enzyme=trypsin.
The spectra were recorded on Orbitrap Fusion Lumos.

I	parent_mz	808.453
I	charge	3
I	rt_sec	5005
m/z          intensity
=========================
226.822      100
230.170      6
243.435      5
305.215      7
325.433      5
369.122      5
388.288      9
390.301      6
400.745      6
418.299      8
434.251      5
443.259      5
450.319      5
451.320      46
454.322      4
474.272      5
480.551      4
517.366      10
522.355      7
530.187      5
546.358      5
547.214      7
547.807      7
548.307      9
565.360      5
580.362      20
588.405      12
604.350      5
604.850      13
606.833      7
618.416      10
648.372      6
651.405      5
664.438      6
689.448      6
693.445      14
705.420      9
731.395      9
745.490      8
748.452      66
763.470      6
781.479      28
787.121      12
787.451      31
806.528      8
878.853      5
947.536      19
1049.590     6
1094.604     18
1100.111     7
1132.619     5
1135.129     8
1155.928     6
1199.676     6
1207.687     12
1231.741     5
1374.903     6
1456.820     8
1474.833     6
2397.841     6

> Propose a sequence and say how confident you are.
[TMTpro]-LGLTEEFILAM[Oxidation]HPEAK[TMTpro]
Probability correct: 0.99

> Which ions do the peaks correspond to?
748.452 y4, 451.320 y1, 787.451 p-64^3+ isotope, 947.536 b6, 1094.604 b7, 1207.687 b8, 588.405 b3, 787.121 p-64^3+, 418.299 b1, 305.215 intact tag, 522.355 y2, 689.448 b4, 390.301 a1, 443.259 y5^2+, 434.251 y5-18^2+, 651.405 y3

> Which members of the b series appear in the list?
b1, b3, b4, b6, b7 and b8.